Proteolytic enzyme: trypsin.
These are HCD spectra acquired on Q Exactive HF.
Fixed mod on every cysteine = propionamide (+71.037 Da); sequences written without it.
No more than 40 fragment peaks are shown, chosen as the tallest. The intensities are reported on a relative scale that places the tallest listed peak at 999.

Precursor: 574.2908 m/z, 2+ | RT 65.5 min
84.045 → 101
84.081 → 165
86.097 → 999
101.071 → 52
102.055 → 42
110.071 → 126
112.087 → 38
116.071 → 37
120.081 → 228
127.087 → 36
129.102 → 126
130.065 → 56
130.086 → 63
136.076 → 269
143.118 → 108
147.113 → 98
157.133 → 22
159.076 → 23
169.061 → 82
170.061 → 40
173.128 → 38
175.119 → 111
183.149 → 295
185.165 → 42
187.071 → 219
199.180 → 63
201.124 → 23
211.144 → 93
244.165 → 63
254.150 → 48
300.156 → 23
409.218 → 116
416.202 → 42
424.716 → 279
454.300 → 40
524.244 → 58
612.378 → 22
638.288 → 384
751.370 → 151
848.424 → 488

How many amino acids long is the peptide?
Number of residues: 10.

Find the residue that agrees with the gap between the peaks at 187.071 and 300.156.
Peak-to-peak difference 113.085; matches leucine or isoleucine (L/I), residue mass 113.084.

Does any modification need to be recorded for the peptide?
No modification to report.

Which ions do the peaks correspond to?
84.045 imm E-H2O | 86.097 imm L/I | 102.055 a1 | 112.087 imm R-NH3 | 120.081 imm F | 159.076 a2 | 169.061 b2-H2O | 175.119 y1 | 183.149 LP-CO internal | 187.071 b2 | 211.144 LP internal | 300.156 b3 | 409.218 y3 | 416.202 y7-NH3++ | 424.716 y7++ | 524.244 y4 | 638.288 y5 | 751.370 y6 | 848.424 y7

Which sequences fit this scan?
EGLPINDFSR
Conf.: firm

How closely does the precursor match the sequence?
m/z calculated: 574.2907. Resulting error: +0.1 ppm.